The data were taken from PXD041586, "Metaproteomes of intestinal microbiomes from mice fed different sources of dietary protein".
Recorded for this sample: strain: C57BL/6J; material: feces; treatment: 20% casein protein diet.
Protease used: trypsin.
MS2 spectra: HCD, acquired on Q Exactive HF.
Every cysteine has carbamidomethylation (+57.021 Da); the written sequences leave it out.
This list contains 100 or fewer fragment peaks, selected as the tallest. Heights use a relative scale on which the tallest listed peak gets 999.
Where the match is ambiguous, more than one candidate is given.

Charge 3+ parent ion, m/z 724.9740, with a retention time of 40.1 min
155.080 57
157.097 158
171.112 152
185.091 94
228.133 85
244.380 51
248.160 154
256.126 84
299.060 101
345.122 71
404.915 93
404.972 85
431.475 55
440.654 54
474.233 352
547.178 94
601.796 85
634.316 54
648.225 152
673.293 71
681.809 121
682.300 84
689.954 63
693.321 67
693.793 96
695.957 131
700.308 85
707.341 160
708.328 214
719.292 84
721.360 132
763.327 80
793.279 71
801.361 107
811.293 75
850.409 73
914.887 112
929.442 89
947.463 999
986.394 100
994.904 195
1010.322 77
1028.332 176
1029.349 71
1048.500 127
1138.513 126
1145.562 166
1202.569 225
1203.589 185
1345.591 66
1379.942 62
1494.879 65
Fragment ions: 155.080 -> GP internal, 157.097 -> a2, 185.091 -> b2, 248.160 -> y2, 256.126 -> GPT internal, 345.122 -> b3, 474.233 -> y8++, 547.178 -> b5, 601.796 -> y11++, 648.225 -> b6, 673.293 -> y12-NH3++, 681.809 -> y12++, 695.957 -> y18+++, 700.308 -> PESEKE internal, 719.292 -> parent-NH3+++, 721.360 -> y6, 763.327 -> y13++, 793.279 -> b7-H2O, 811.293 -> b7, 850.409 -> y7, 914.887 -> y16++, 929.442 -> y8-H2O, 947.463 -> y8, 986.394 -> y17-NH3++, 994.904 -> y17++, 1010.322 -> b9-H2O, 1028.332 -> b9, 1048.500 -> y9, 1145.562 -> y10, 1202.569 -> y11, 1345.591 -> y12-NH3
Candidates, best first: {"SPCSDTYCGPTPESEKETK": "98%"}
Modified residues: only the fixed ones
Calculated monoisotopic mass: 2171.8987 Da
Share of listed intensity explained: 69%
Backbone bonds with an ion: 13 of 18
Source protein: Carboxypeptidase B (Cpb1, B2RS76)
Position in protein: 264-282